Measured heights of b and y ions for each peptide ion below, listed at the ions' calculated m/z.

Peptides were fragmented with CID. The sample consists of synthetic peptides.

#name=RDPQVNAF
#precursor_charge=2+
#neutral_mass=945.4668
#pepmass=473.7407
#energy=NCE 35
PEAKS
* m=391.2012;h=100 (b7++)
* m=781.3951;h=46 (b7+)
* m=596.3151;h=26 (b5+)
* m=166.0863;h=19 (y1+)
* m=710.3580;h=17 (b6+)
* m=351.1663;h=15 (y3+)
* m=355.6826;h=14 (b6++)
* m=237.1234;h=10 (y2+)
* m=497.2467;h=10 (b4+)
* m=450.2347;h=6 (y4+)
* m=272.1353;h=4 (b2+)
* m=675.3461;h=3 (y6+)
* m=298.6612;h=2 (b5++)
* m=369.1881;h=1 (b3+)

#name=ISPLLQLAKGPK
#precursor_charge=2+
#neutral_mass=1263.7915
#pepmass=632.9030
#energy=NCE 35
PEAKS
* m=532.8450;h=100 (y10++)
* m=613.4032;h=22 (y6+)
* m=576.3610;h=17 (y11++)
* m=741.4617;h=12 (y7+)
* m=854.5458;h=11 (y8+)
* m=524.3442;h=10 (b5+)
* m=1064.6826;h=8 (y10+)
* m=301.1870;h=7 (y3+)
* m=765.4869;h=5 (b7+)
* m=836.5240;h=5 (b8+)
* m=411.2602;h=4 (b4+)
* m=500.3191;h=4 (y5+)
* m=427.7766;h=3 (y8++)
* m=429.2820;h=3 (y4+)
* m=484.3186;h=3 (y9++)
* m=559.8502;h=3 (b11++)
* m=652.4028;h=3 (b6+)
* m=964.6190;h=3 (b9+)
* m=967.6299;h=3 (y9+)
* m=244.1656;h=2 (y2+)
* m=482.8131;h=2 (b9++)
* m=1021.6404;h=2 (b10+)
* m=1118.6932;h=2 (b11+)
* m=201.1234;h=1 (b2+)
* m=298.1761;h=1 (b3+)
* m=511.3239;h=1 (b10++)

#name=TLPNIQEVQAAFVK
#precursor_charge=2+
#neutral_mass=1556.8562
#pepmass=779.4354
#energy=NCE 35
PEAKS
* m=672.3695;h=100 (y12++)
* m=1019.5520;h=4 (y9+)
* m=663.3824;h=3 (y6+)
* m=1343.7318;h=3 (y12+)
* m=393.2496;h=2 (y3+)
* m=762.4509;h=2 (y7+)
* m=891.4935;h=2 (y8+)

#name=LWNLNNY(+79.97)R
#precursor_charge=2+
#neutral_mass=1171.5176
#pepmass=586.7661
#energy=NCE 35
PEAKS
* m=873.3615;h=100 (y6+)
* m=646.2345;h=42 (y4+)
* m=300.1707;h=32 (b2+)
* m=759.3185;h=32 (y5+)
* m=414.2136;h=21 (b3+)
* m=530.2240;h=21 (y7++)
* m=527.2977;h=13 (b4+)
* m=532.1915;h=12 (y3+)
* m=418.1486;h=7 (y2+)
* m=437.1844;h=5 (y6++)
* m=641.3406;h=4 (b5+)
* m=755.3835;h=2 (b6+)
* m=1059.4408;h=2 (y7+)
* m=175.1190;h=1 (y1+)
* m=998.4131;h=1 (b7+)

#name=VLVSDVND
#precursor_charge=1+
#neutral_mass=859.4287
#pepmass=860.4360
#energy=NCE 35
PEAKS
* m=613.3555;h=100 (b6+)
* m=514.2871;h=61 (b5+)
* m=727.3985;h=43 (b7+)
* m=648.2835;h=24 (y6+)
* m=549.2151;h=22 (y5+)
* m=312.2282;h=8 (b3+)
* m=347.1561;h=4 (y3+)
* m=399.2602;h=3 (b4+)
* m=248.0877;h=2 (y2+)
* m=462.1831;h=2 (y4+)

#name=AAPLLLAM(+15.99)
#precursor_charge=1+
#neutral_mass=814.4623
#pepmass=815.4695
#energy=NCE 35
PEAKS
* m=673.3953;h=100 (y6+)
* m=579.3865;h=87 (b6+)
* m=650.4236;h=85 (b7+)
* m=466.3024;h=29 (b5+)
* m=463.2585;h=11 (y4+)
* m=350.1744;h=7 (y3+)
* m=353.2183;h=4 (b4+)

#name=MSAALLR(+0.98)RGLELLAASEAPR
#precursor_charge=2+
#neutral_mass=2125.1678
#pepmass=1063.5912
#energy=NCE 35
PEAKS
* m=1056.5684;h=100 (y10+)
* m=927.5258;h=35 (y9+)
* m=1226.6740;h=35 (y12+)
* m=559.2834;h=23 (y5+)
* m=928.0089;h=20 (b18++)
* m=691.8912;h=19 (y13++)
* m=1199.6565;h=19 (b11+)
* m=701.3577;h=18 (y7+)
* m=1382.7750;h=17 (y13+)
* m=343.2088;h=13 (y3+)
* m=630.3206;h=8 (y6+)
* m=713.4160;h=7 (b13++)
* m=600.3319;h=6 (b11++)
* m=827.9691;h=6 (b16++)
* m=976.5353;h=6 (b19++)
* m=656.8739;h=5 (b12++)
* m=883.5178;h=5 (y16++)
* m=814.4418;h=4 (y8+)
* m=1783.9735;h=4 (b17+)
* m=900.5084;h=3 (b8+)
* m=954.5549;h=3 (y18++)
* m=826.9758;h=2 (y15++)
* m=998.0709;h=2 (y19++)
* m=1169.6525;h=2 (y11+)
* m=1425.8246;h=2 (b13+)
* m=1496.8617;h=2 (b14+)
* m=587.3221;h=1 (b6+)
* m=613.8406;h=1 (y12++)
* m=1312.7406;h=1 (b12+)
* m=1855.0106;h=1 (b18+)

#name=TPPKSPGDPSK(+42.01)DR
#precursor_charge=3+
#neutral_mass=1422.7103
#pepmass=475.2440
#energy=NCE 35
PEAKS
* m=613.3122;h=100 (y11++)
* m=322.6718;h=50 (y5++)
* m=644.3362;h=24 (y5+)
* m=390.6980;h=15 (b8++)
* m=199.1077;h=14 (b2+)
* m=780.3887;h=13 (b8+)
* m=460.2514;h=9 (y3+)
* m=547.2834;h=5 (y4+)
* m=661.8386;h=5 (y12++)
* m=457.2223;h=4 (y8++)
* m=380.1852;h=3 (y6++)
* m=665.3617;h=2 (b7+)
* m=1000.4694;h=2 (y9+)
* m=175.1190;h=1 (y1+)
* m=290.1459;h=1 (y2+)
* m=439.2243;h=1 (b9++)
* m=564.7858;h=1 (y10++)
* m=625.3066;h=1 (b12++)
* m=913.4374;h=1 (y8+)

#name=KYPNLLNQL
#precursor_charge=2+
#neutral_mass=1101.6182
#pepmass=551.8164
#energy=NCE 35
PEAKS
* m=486.2691;h=100 (b8++)
* m=729.4294;h=60 (b6+)
* m=811.4672;h=41 (y7+)
* m=616.3453;h=30 (b5+)
* m=374.2034;h=29 (y3+)
* m=843.4723;h=27 (b7+)
* m=292.1656;h=25 (b2+)
* m=487.2875;h=18 (y4+)
* m=971.5309;h=14 (b8+)
* m=503.2613;h=12 (b4+)
* m=600.3715;h=11 (y5+)
* m=260.1605;h=10 (y2+)
* m=422.2398;h=9 (b7++)
* m=714.4145;h=4 (y6+)
* m=365.2183;h=3 (b6++)
* m=389.2183;h=2 (b3+)

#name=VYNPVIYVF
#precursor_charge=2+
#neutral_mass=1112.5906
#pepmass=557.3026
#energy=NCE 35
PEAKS
* m=686.3872;h=100 (b6+)
* m=428.2180;h=43 (y3+)
* m=948.5189;h=25 (b8+)
* m=263.1390;h=23 (b2+)
* m=541.3021;h=20 (y4+)
* m=849.4505;h=12 (b7+)
* m=166.0863;h=8 (y1+)
* m=265.1547;h=5 (y2+)
* m=737.4232;h=5 (y6+)
* m=573.3031;h=3 (b5+)
* m=851.4662;h=3 (y7+)